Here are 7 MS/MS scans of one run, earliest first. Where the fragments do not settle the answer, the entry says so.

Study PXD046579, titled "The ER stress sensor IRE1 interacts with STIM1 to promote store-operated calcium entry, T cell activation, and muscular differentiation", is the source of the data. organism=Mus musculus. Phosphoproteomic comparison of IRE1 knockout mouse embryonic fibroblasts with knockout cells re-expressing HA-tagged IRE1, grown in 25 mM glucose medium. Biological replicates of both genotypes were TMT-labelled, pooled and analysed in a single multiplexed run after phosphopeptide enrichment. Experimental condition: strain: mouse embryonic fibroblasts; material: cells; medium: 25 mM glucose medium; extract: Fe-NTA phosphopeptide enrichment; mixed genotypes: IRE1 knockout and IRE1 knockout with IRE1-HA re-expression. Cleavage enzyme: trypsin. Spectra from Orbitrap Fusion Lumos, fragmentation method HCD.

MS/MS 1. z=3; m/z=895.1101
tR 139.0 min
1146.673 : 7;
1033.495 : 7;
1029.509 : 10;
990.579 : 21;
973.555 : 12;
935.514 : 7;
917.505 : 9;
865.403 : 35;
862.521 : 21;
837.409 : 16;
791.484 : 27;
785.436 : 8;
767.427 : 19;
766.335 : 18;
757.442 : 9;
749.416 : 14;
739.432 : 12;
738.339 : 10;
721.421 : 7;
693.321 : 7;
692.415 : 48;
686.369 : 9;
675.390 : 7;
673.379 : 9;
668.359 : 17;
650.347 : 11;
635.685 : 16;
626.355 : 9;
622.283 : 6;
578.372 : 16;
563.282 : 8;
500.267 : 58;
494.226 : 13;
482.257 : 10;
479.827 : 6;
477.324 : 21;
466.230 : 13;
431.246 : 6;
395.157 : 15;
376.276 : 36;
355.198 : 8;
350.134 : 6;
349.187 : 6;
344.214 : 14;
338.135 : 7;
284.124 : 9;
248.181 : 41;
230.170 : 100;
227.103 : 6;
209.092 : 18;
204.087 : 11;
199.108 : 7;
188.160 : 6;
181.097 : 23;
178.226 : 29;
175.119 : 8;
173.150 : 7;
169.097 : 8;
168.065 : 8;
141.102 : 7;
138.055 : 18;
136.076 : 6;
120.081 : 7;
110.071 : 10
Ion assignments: 376.276 y1 +K[TMT6plex], 477.324 y2 +T, 578.372 y3 +T, 692.415 y4 +N, 791.484 y5 +V, 862.521 y6 +A, 990.579 y7 +Q, 1146.673 y9 +GV, 344.214 b1 +[TMT6plex]-N, 431.246 b2 +S, 766.335 b5 +S[Phospho]PA, 865.403 b6 +V, 1033.495 b8 +PA, 675.390 y4-NH3, 973.555 y7-NH3, 500.267 b3-H3PO4, 668.359 b5-H3PO4, 767.427 b6-H3PO4, 935.514 b8-H3PO4, 738.339 a5, 837.409 a6, 141.102 int PA-CO, 169.097 int PA, 199.108 int PE-CO, 209.092 int PE-H2O, 227.103 int PE, 284.124 int PEG, 230.170 tag ion
Candidates, best first:
- [TMT6plex]-NSS[Phospho]PAVPAPT[Phospho]PEGVQAVNTTK[TMT6plex] [0.98]
Modified residues: a TMT 6/10/11-plex tag on the N-terminus, phosphorylation on S3, phosphorylation on T10 and a TMT 6/10/11-plex tag on K21; Mass error: +0.4 ppm; Bonds covered: 13 of 20; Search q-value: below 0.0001; Protein: Treacle protein (Tcof1, O08784); Location: 851-871

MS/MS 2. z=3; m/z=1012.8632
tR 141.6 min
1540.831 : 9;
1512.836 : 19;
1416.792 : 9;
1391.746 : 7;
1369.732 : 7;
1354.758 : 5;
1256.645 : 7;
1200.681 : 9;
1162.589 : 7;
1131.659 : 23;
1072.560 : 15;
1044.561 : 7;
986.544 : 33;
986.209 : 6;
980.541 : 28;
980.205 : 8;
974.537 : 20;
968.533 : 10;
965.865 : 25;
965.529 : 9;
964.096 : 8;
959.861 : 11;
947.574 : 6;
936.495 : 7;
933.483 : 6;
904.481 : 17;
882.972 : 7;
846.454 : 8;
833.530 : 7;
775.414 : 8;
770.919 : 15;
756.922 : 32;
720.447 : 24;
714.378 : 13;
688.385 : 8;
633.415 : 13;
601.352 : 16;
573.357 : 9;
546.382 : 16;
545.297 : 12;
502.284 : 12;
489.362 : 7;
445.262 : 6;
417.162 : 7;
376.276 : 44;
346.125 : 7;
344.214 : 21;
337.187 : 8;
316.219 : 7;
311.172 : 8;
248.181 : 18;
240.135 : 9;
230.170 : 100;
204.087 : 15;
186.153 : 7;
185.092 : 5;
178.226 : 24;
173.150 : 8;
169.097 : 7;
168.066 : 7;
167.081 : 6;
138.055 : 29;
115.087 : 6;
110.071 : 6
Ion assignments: 376.276 y1 +K[TMT6plex], 489.362 y2 +L, 546.382 y3 +G, 633.415 y4 +S, 720.447 y5 +S, 833.530 y6 +L, 947.574 y7 +N, 1131.659 y9 +PS, 344.214 b1 +[TMT6plex]-N, 445.262 b2 +T, 502.284 b3 +G, 601.352 b4 +V, 688.385 b5 +S, 775.414 b6 +S, 846.454 b7 +A, 933.483 b8 +S, 545.297 b9^2+ +R, 714.378 b13^2+, 1540.831 b14 +I, 770.919 b14^2+, 1200.681 y10-H3PO4, 1072.560 b9-NH3, 1256.645 b11-NH3, 904.481 b17-H3PO4^2+, 316.219 a1, 573.357 a4, 1512.836 a14, 980.205 prec-H3PO4^3+, 230.170 tag ion, 980.541 prec-H3PO4^3+ 13C
Candidates, best first:
- [TMT6plex]-NTGVSSASRPSPGIPTS[Phospho]PSNLSSGLK[TMT6plex] [0.95]
Modified residues: a TMT 6/10/11-plex tag on the N-terminus, phosphorylation on S17 and a TMT 6/10/11-plex tag on K26; Mass error: -0.5 ppm; Bonds covered: 19 of 25; Protein: Regulation of nuclear pre-mRNA domain-containing protein 2 (Rprd2, Q6NXI6); Location: 488-513

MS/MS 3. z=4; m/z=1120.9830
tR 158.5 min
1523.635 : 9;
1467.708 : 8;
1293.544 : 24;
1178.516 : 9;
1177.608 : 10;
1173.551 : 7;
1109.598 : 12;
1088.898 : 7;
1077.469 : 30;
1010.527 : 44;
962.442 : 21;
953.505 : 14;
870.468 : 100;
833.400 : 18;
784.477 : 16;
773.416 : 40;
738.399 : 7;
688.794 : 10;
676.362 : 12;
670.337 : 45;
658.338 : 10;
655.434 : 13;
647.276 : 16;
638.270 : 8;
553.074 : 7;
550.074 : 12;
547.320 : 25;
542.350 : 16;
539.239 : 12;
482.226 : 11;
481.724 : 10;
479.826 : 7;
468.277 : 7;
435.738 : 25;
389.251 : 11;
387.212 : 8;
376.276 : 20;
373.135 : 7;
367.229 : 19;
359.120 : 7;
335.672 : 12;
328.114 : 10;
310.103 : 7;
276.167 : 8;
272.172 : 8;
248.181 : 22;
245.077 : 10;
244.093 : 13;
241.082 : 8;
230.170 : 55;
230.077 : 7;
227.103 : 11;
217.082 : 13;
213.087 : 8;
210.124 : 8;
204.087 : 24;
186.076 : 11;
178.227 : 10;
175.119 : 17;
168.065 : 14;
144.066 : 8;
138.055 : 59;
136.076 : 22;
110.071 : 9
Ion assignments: 175.119 y1 +R, 276.167 y2 +T, 389.251 y3 +I, 547.320 y5 +SA, 676.362 y6 +E, 773.416 y7 +P, 387.212 y7^2+, 870.468 y8 +P, 435.738 y8^2+, 367.229 b1 +[TMT6plex]-H, 468.277 b2 +T, 670.337 b4 +SD, 335.672 b4^2+, 833.400 b5 +Y, 962.442 b6 +E, 481.724 b6^2+, 1077.469 b7 +D, 539.239 b7^2+, 1178.516 b8 +T, 1293.544 b9 +D, 647.276 b9^2+, 1523.635 b11 +TE, 953.505 y9-H3PO4, 1010.527 y10-H3PO4, 1109.598 y11-H3PO4, 1467.708 y14-H3PO4, 638.270 b9-H2O^2+, 688.794 b10-H2O^2+, 217.082 int DT, 227.103 int PE, 230.077 int ND, 244.093 int DQ, 245.077 int ED, 359.120 int NDE, 373.135 int DQE, 482.226 int PPESA, 110.071 immonium H, 136.076 immonium Y, 230.170 tag ion
Candidates, best first:
- [TMT6plex]-HTSDYEDTDTEGGAYTDQELDETLNDEVGT[Phospho]PPESAITR [0.99]
Modified residues: a TMT 6/10/11-plex tag on the N-terminus and phosphorylation on T30; Mass error: -1.1 ppm; Bonds covered: 16 of 37; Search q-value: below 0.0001; Protein: Tight junction protein 1 (Tjp1, P39447); Location: 839-876

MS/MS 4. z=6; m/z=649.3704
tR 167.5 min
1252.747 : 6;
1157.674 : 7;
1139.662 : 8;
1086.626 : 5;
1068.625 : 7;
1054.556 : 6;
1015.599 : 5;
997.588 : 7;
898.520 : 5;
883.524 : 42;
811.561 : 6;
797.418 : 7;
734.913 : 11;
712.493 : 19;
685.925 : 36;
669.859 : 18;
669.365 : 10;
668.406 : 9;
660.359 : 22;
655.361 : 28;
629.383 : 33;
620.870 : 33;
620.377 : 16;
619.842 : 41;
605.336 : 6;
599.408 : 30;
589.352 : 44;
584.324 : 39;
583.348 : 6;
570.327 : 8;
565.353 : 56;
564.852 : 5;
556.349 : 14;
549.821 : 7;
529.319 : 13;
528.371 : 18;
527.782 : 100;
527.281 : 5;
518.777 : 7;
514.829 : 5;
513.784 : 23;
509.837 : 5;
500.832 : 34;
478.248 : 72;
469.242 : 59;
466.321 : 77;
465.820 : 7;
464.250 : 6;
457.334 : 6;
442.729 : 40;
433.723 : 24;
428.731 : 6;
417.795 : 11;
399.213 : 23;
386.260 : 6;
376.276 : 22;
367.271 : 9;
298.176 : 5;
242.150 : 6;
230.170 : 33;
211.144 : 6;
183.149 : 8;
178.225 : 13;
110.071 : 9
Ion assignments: 376.276 y1 +K[TMT6plex], 367.271 y2^2+ +K[TMT6plex], 417.795 y3^2+ +T, 466.321 y4^2+ +P, 549.821 y5^2+ +S[Phospho], 734.913 y8^2+ +LQE, 529.319 b3 +[TMT6plex]-AVE, 660.359 b4 +M, 797.418 b5 +H, 399.213 b5^2+, 442.729 b6^2+ +S, 478.248 b7^2+ +A, 1054.556 b8 +V, 527.782 b8^2+, 584.324 b9^2+ +I, 619.842 b10^2+ +A, 655.361 b11^2+ +A, 883.524 b13^2+ +VK[TMT6plex], 589.352 b13^3+, 500.832 y5-H3PO4^2+, 565.353 y6-H3PO4^2+, 605.336 y6-H2O^2+, 629.383 y7-H3PO4^2+, 669.365 y7-H2O^2+, 669.859 y7-NH3^2+, 685.925 y8-H3PO4^2+, 433.723 b6-H2O^2+, 469.242 b7-H2O^2+, 518.777 b8-H2O^2+, 183.149 int PL-CO, 211.144 int PL, 242.150 int LQ, 298.176 int PLS, 457.334 int VK[TMT6plex], 528.371 int AVK[TMT6plex], 599.408 int AAVK[TMT6plex], 110.071 immonium H, 230.170 tag ion
Candidates, best first:
- [TMT6plex]-AVEMHSAVIAAVK[TMT6plex]PLSSSSVLQES[Phospho]PTK[TMT6plex]K[TMT6plex] [0.98]
Modified residues: a TMT 6/10/11-plex tag on the N-terminus, a TMT 6/10/11-plex tag on K13, phosphorylation on S24, a TMT 6/10/11-plex tag on K27 and a TMT 6/10/11-plex tag on K28; Mass error: +0.6 ppm; Bonds covered: 16 of 27; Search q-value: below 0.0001; Protein: Zinc finger CCCH domain-containing protein 11A (Zc3h11a, Q6NZF1); Location: 654-681

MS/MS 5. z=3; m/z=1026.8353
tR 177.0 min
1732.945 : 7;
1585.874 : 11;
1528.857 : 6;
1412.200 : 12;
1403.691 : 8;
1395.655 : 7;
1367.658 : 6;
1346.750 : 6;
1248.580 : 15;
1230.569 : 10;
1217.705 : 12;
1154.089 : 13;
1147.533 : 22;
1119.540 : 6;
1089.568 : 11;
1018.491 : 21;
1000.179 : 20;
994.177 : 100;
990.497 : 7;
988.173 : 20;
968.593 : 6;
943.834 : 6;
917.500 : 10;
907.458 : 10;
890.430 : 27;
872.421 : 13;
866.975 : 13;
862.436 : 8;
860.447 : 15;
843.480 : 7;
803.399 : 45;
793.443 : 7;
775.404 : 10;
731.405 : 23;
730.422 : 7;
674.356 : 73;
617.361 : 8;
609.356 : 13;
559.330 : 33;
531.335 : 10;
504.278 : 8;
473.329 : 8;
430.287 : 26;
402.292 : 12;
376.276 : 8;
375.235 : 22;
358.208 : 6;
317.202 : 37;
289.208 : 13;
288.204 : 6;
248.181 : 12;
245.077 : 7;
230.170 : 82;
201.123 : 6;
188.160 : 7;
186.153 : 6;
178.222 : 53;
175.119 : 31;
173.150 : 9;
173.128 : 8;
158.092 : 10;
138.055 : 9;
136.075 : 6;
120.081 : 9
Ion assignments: 175.119 y1 +R, 288.204 y2 +L, 375.235 y3 +S, 504.278 y4 +E, 617.361 y5 +L, 731.405 y6 +N, 860.447 y7 +E, 1217.705 y8 +K[TMT6plex], 609.356 y8^2+, 1346.750 y9 +E, 730.422 y10^2+ +L, 317.202 b1 +[TMT6plex]-S, 430.287 b2 +L, 559.330 b3 +E, 674.356 b4 +D, 803.399 b5 +E, 890.430 b6 +S, 1018.491 b7 +Q, 1147.533 b8 +E, 1248.580 b9 +T, 1395.655 b10 +F, 158.092 y1-NH3, 358.208 y3-NH3, 1528.857 y11-H3PO4, 1585.874 y12-H3PO4, 793.443 y12-H3PO4^2+, 1732.945 y13-H3PO4, 866.975 y13-H3PO4^2+, 907.458 y13-NH3^2+, 917.500 y14-H3PO4^2+, 1089.568 y17-H3PO4^2+, 1154.089 y18-H3PO4^2+, 872.421 b6-H2O, 1230.569 b9-H2O, 289.208 a1, 402.292 a2, 531.335 a3, 775.404 a5, 862.436 a6, 990.497 a7, 1119.540 a8, 1367.658 a10, 994.177 prec-H3PO4^3+, 173.128 int SL-CO, 201.123 int SL, 245.077 int ED, 120.081 immonium F, 230.170 tag ion
Candidates, best first:
- [TMT6plex]-SLEDESQETFGS[Phospho]LEK[TMT6plex]ENLESLR [0.99]
Modified residues: a TMT 6/10/11-plex tag on the N-terminus, phosphorylation on S12 and a TMT 6/10/11-plex tag on K15; Mass error: -0.2 ppm; Bonds covered: 20 of 21; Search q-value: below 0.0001; Protein: Nestin (Nes, Q6P5H2); Location: 1010-1031

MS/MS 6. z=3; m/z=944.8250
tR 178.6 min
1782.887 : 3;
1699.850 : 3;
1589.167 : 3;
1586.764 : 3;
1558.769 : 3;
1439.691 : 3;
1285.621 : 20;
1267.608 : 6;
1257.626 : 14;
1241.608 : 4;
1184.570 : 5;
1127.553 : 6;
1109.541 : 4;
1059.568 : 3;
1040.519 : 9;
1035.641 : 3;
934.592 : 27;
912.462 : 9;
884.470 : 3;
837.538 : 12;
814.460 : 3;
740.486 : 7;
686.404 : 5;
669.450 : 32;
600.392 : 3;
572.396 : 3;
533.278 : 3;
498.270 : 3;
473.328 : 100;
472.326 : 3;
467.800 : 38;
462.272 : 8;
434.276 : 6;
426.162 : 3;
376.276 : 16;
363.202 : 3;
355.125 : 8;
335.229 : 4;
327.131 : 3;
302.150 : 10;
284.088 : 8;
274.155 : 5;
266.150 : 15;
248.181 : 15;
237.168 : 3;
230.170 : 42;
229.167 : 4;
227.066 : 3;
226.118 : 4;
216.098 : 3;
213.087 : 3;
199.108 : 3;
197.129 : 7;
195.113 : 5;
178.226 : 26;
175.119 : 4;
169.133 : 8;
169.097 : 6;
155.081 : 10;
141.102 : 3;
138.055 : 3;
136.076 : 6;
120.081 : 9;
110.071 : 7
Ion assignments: 376.276 y1 +K[TMT6plex], 473.328 y2 +P, 237.168 y2^2+, 572.396 y3 +V, 669.450 y4 +P, 335.229 y4^2+, 740.486 y5 +A, 837.538 y6 +P, 934.592 y7 +P, 467.800 y7^2+, 1035.641 y8 +T, 227.066 b2-H3PO4, 284.088 b3-H3PO4, 355.125 b4-H3PO4, 426.162 b5-H3PO4, 912.462 b7-H3PO4, 1040.519 b8-H3PO4, 1127.553 b9-H3PO4, 1184.570 b10-H3PO4, 1285.621 b11-H3PO4, 1439.691 b13-H3PO4, 1586.764 b14-H3PO4, 1699.850 b15-H3PO4, 141.102 int PA-CO, 155.081 int PG, 169.097 int PA, 169.133 int PV-CO, 195.113 int PP, 197.129 int PV, 199.108 int TP, 216.098 int QS, 266.150 int PPA, 302.150 int PGF, 363.202 int PPAP, 462.272 int PPAPV, 686.404 int AEK[TMT6plex]Q, 120.081 immonium F, 230.170 tag ion
Candidates, best first:
- [Acetyl]-S[Phospho]DGAAEK[TMT6plex]QSGTPGFLTPPAPVPK[TMT6plex] [0.99]
Modified residues: acetylation on the N-terminus, phosphorylation on S1, a TMT 6/10/11-plex tag on K7 and a TMT 6/10/11-plex tag on K23; Mass error: +0.7 ppm; Bonds covered: 8 of 22; Protein: Serine/threonine-protein kinase WNK1 (Wnk1, P83741); Location: 2-24

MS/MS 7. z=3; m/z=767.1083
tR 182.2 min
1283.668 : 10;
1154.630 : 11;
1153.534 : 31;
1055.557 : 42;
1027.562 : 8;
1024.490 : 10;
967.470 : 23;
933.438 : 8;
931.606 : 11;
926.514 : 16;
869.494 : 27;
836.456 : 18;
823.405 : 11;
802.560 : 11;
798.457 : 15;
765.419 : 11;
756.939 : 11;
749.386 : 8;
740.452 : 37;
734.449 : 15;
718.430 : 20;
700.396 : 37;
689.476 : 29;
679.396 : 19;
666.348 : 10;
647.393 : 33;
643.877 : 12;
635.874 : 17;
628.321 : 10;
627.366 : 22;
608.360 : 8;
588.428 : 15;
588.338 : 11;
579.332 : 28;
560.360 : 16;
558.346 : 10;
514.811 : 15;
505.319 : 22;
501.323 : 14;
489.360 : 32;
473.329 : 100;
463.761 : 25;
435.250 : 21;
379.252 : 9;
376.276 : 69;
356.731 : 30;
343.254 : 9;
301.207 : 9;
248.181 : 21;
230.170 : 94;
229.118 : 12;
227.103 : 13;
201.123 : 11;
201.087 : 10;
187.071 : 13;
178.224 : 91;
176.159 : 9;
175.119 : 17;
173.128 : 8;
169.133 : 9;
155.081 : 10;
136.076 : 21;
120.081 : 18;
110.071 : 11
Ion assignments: 376.276 y1 +K[TMT6plex], 489.360 y2 +L, 588.428 y3 +V, 689.476 y4 +T, 802.560 y5 +L, 931.606 y6 +E, 926.514 b4, 463.761 b4^2+, 628.321 b7^2+ +AEE, 749.386 b9^2+ +LE, 379.252 b3-H3PO4^2+, 514.811 b6-H3PO4^2+, 579.332 b7-H3PO4^2+, 635.874 b8-H3PO4^2+, 700.396 b9-H3PO4^2+, 756.939 b10-H3PO4^2+, 740.452 a2, 734.449 prec-H3PO4^3+, 230.170 tag ion
Candidates, best first:
- [TMT6plex]-T[Phospho]K[TMT6plex]SAAEELELTVLK[TMT6plex] [0.55]
- [TMT6plex]-TK[TMT6plex]S[Phospho]AAEELELTVLK[TMT6plex] [0.40]
Protein: Alpha-catulin (Ctnnal1, O88327); Location: 371-384